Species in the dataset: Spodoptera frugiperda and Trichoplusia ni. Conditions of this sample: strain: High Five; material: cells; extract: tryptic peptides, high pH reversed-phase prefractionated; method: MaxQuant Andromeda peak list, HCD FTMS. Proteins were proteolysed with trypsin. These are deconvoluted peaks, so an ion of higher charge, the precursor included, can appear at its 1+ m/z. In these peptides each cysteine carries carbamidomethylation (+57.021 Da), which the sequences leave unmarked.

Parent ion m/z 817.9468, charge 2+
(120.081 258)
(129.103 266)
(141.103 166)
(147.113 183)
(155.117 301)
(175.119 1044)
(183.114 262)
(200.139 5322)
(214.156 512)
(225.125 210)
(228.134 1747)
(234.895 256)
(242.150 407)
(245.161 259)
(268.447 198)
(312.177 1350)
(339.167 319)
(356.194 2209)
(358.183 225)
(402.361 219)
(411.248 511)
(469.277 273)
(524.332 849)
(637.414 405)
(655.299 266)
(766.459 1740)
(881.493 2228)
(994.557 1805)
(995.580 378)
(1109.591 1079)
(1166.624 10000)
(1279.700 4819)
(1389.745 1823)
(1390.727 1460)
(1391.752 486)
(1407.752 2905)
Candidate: NIQLGDIDELLVHR - near certain
Modifications: none
Elemental formula: C71H119N21O23
Calculated mass: 1633.8788 Da
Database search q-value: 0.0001
Protein match: Pyruvate dehydrogenase [acetyl-transferring]-phosphatase 1, mitochondrial (LOC113494035, A0A7E5VI10)
Protein positions: 419-432
Taxon: Trichoplusia ni
Measured neutral mass: 1633.879 Da
What each peak is: 175.119 -> y1, 200.139 -> a2, 214.156 -> internal IQ-CO, 228.134 -> b2, 242.150 -> internal IQ, 312.177 -> y2, 339.167 -> b3-NH3, 356.194 -> b3, 411.248 -> y3, 469.277 -> b4, 524.332 -> y4, 637.414 -> y5, 766.459 -> y6, 881.493 -> y7, 994.557 -> y8, 1109.591 -> y9, 1166.624 -> y10, 1279.700 -> y11, 1389.745 -> y12-H2O, 1390.727 -> y12-NH3, 1407.752 -> y12